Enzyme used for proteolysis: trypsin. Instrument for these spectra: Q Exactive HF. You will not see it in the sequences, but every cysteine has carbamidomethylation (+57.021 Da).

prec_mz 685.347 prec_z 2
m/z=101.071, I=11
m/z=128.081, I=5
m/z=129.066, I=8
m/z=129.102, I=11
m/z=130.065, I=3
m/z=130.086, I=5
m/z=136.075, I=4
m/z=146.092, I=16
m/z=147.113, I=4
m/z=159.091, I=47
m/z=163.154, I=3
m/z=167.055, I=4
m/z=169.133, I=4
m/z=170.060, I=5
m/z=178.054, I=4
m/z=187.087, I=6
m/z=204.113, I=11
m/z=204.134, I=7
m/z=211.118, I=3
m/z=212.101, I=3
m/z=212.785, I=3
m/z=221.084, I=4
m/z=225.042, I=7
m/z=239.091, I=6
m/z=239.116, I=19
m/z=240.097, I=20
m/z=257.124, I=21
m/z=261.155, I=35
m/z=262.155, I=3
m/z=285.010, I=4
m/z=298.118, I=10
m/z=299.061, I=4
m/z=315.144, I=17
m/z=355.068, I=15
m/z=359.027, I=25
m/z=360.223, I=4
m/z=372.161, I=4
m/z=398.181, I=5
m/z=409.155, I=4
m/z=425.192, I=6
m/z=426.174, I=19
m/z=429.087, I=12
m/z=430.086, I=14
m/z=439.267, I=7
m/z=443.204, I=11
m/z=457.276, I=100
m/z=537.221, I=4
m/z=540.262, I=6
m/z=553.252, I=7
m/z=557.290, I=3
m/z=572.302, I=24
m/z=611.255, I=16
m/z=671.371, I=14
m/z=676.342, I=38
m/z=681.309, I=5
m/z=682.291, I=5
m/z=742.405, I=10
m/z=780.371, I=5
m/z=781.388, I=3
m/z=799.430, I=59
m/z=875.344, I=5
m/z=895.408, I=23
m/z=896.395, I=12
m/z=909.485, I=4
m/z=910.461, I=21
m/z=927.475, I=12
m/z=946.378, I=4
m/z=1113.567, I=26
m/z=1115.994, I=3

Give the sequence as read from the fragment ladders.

Charge 2+ and m/z 685.347 put the neutral mass of the precursor at 1368.679 Da.

Start at 19.018 (water plus a proton) and follow the y series from the C-terminus:
y1 147.113: +128.095 = K
y2 204.134: +57.021 = G
y3 261.155: +57.021 = G
y4 360.223: +99.068 = V
y5 457.276: +97.053 = P
y6 572.302: +115.026 = D
y7 671.371: +99.069 = V
y8 742.405: +71.034 = A
y9 799.430: +57.025 = G
y11 1113.567: +314.137 = tentatively Q + W, order unknown
Subtracting the last y ion from MH+: 256.12 = a gap consistent with Q + Q

b series, reading in from the N-terminus, initial value a proton (1.007):
b2 257.124: +256.117 = a gap consistent with Q + Q
b3 443.204: +186.080 = W

The complement of y 799.430 lies 128.06 from b 443.204: Q

The steps fix {256.117}WQGAVDPVGGK, where a mass stands for residues that they leave open.

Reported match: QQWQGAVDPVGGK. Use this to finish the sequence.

256.117 Da is QQ, whose residues add up to 256.117.
Whole peptide: calculated 1368.679 Da, measured 1368.679.

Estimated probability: 99%
Peak annotations: a1 101.071, internal GA 129.066, y1-H2O 129.102, y1-NH3 130.086, y1 147.113, immonium W 159.091, y2 204.134, b2-H2O 239.116, b2-NH3 240.097, b2 257.124, y3 261.155, internal QW 315.144, y4 360.223, b3-H2O 425.192, b3-NH3 426.174, b3 443.204, y5 457.276, b4-H2O 553.252, y11 2+ 557.290, y6 572.302, b5-NH3 611.255, y7 671.371, parent-H2O 2+ 676.342, b6-H2O 681.309, b6-NH3 682.291, y8 742.405, b7-H2O 780.371, y9 799.430, b8-H2O 895.408, b8-NH3 896.395, y10-H2O 909.485, y10-NH3 910.461, y11 1113.567